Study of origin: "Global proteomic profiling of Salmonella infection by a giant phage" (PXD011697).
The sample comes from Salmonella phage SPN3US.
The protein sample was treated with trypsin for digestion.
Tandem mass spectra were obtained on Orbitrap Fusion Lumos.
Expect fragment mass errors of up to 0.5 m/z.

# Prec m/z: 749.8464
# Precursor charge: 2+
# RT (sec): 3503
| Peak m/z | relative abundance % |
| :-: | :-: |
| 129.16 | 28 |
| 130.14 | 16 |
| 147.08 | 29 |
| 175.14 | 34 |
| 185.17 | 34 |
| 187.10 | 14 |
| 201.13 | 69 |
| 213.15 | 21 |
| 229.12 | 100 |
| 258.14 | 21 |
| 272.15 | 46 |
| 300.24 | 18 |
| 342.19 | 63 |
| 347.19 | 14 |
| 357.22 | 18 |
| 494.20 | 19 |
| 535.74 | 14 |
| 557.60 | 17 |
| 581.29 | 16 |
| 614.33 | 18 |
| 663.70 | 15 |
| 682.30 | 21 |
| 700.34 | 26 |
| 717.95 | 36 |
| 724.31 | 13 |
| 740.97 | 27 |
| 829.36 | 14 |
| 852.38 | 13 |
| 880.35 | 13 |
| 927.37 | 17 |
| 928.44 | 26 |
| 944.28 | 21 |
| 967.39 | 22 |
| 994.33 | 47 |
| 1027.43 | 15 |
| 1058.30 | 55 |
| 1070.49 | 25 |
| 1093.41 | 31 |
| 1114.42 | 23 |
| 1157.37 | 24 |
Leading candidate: DLIVNDM(ox)TSGFDR
Estimated confidence: 0.99
Mass error: +0.9 ppm
Cleavages seen: 9 of 12
Organism: Salmonella phage
Precursor neutral mass: 1497.678 Da
Interpreted peaks: 175.14 (y1); 201.13 (a2); 229.12 (b2); 272.15 (y2-H2O); 342.19 (b3); 494.20 (y4); 581.29 (y5); 682.30 (y6); 740.97 (p-H2O++); 829.36 (y7); 927.37 (y8-NH3); 944.28 (y8); 1058.30 (y9); 1157.37 (y10)